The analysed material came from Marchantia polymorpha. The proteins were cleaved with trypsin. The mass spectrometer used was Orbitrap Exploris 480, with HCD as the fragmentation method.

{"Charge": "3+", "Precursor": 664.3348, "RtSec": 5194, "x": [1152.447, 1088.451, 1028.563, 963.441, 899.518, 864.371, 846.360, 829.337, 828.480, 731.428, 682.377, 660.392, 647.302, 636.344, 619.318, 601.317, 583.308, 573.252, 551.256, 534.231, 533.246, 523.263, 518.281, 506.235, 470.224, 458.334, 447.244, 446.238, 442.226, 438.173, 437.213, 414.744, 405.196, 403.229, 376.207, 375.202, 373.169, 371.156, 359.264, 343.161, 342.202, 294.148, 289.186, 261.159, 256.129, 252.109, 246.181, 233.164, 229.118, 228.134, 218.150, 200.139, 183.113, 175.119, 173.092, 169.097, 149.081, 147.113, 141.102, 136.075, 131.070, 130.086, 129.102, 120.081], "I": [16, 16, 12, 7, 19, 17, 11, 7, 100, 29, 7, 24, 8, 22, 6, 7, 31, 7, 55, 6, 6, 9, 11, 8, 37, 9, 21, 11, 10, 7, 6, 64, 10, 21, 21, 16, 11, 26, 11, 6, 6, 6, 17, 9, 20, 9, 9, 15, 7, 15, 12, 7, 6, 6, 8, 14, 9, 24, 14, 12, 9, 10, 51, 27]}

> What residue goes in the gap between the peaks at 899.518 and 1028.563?
The gap equals 129.045 and corresponds to glutamate (E), which has a residue mass of 129.043.

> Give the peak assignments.
120.08 imm. F, 129.10 y1-H2O, 130.09 y1-NH3, 141.10 internal AP-CO, 147.11 y1, 169.10 internal AP, 200.14 a2, 228.13 b2, 229.12 internal VE, 246.18 y2, 256.13 internal PAS, 343.16 b3, 359.26 y3, 371.16 internal PASD, 373.17 internal SGVE, 414.74 y8^2+, 458.33 y4, 470.22 internal PASDV, 573.25 b5, 583.31 internal PASDVI, 636.34 y13^2+, 660.39 y6, 731.43 y7, 828.48 y8, 846.36 b8-H2O, 864.37 b8, 899.52 y9, 963.44 b9, 1028.56 y10

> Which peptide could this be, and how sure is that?
LNDTEFSGVEAPASDVIVK 99%

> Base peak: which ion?
mz=828.480; ion=y8; description=the last 8 residues (PASDVIVK), charge 1+

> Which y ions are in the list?
y1, y2, y3, y4, y6, y7, y8, y9, y10 and y13.

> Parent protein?
CRAL-TRIO domain-containing protein (AXG93_1838s1060, A0A176WI20), residues 543 to 561 (not unique: other genes encoding it, 1).